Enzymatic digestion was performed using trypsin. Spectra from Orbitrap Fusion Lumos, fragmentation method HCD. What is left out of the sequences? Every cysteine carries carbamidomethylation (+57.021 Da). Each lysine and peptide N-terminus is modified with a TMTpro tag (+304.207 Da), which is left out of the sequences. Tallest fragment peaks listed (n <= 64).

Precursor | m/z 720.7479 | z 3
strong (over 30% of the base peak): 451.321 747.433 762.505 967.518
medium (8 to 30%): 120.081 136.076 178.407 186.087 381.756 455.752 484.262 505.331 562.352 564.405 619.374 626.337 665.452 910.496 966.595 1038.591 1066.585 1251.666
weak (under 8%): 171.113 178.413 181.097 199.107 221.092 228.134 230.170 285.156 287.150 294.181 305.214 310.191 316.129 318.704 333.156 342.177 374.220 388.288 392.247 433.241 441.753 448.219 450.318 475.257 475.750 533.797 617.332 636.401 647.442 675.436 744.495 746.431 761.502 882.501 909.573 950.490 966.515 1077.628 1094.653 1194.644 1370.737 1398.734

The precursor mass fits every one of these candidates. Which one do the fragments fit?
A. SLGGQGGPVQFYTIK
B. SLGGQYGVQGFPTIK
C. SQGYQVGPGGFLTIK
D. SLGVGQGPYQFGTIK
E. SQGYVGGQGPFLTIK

B

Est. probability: 99%
Ions assigned: 120.081 [Imm-F] | 136.076 [Imm-Y] | 171.113 [int. LG] | 181.097 [int. PT-H2O] | 186.087 [int. GQ] | 199.107 [int. PT] | 221.092 [int. YG] | 228.134 [int. VQ] | 285.156 [int. GVQ] | 305.214 [intact tag] | 333.156 [int. QGF] | 342.177 [int. GVQG] | 381.756 [y(4)++] | 392.247 [b(1)+] | 448.219 [int. QYGV] | 451.321 [y(1)+] | 505.331 [b(2)+] | 562.352 [b(3)+] | 564.405 [y(2)+] | 619.374 [b(4)+] | 647.442 [y(3)-H2O+] | 665.452 [y(3)+] | 744.495 [y(4)-H2O+] | 747.433 [b(5)+] | 762.505 [y(4)+] | 882.501 [a(6)+] | 909.573 [y(5)+] | 910.496 [b(6)+] | 950.490 [b(7)-NH3+] | 966.595 [y(6)+] | 967.518 [b(7)+] | 1038.591 [a(8)+] | 1066.585 [b(8)+] | 1077.628 [y(7)-NH3+] | 1094.653 [y(7)+] | 1194.644 [b(9)+] | 1251.666 [b(10)+] | 1370.737 [a(11)+] | 1398.734 [b(11)+]